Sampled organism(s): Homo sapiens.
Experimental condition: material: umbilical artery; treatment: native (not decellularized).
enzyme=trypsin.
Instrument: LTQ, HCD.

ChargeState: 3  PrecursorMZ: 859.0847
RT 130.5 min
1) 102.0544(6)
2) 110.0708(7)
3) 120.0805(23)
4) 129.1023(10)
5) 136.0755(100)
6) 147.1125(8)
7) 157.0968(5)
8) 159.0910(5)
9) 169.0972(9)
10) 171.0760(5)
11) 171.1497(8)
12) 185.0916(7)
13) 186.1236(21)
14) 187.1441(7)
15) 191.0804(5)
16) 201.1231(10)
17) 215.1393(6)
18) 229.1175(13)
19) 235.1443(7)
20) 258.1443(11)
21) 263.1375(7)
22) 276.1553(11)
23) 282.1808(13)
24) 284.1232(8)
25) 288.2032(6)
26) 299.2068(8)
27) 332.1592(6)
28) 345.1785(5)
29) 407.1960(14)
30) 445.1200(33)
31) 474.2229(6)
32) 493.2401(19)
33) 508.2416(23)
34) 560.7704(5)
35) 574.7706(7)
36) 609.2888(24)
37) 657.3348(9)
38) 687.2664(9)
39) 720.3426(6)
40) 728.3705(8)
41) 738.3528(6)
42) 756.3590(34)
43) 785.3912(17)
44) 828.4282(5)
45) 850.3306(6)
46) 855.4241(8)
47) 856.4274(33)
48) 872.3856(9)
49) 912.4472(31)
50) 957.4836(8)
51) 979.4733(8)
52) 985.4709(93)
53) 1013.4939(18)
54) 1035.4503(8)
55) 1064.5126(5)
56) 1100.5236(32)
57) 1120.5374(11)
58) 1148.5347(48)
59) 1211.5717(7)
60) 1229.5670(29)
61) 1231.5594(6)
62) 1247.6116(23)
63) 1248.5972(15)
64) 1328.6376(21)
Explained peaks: 147.1125 is y1 +K, 276.1553 is y2 +E, 407.1960 is y3 +M, 508.2416 is y4 +T, 609.2888 is y5 +T, 756.3590 is y6 +F, 855.4241 is y7 +V, 912.4472 is y8 +G, 1013.4939 is y9 +T, 1100.5236 is y10 +S, 1229.5670 is y11 +E, 1328.6376 is y12 +V, 299.2068 is b2 +IK(cam), 657.3348 is b5 +WGD, 728.3705 is b6 +A, 785.3912 is b7 +G, 856.4274 is b8 +A, 985.4709 is b9 +E, 493.2401 is b9^2, 1148.5347 is b10 +Y, 574.7706 is b10^2, 1247.6116 is b11 +V, 738.3528 is b13^2 +VE, 129.1023 is y1-H2O, 258.1443 is y2-H2O, 282.1808 is b2-NH3, 828.4282 is a8, 1120.5374 is a10, 157.0968 is int(GV), 201.1231 is int(VE-CO), 229.1175 is int(VE), 235.1443 is int(YV-CO), 263.1375 is int(YV), 345.1785 is int(STGV), 102.0544 is imm(E), 120.0805 is imm(F), 136.0755 is imm(Y), 159.0910 is imm(W)
Sequence: IK(cam)WGDAGAEYVVESTGVFTTMEK (weak, 40%); or (cam)-IKWGDAGAEYVVESTGVFTTMEK (very weak, 30%)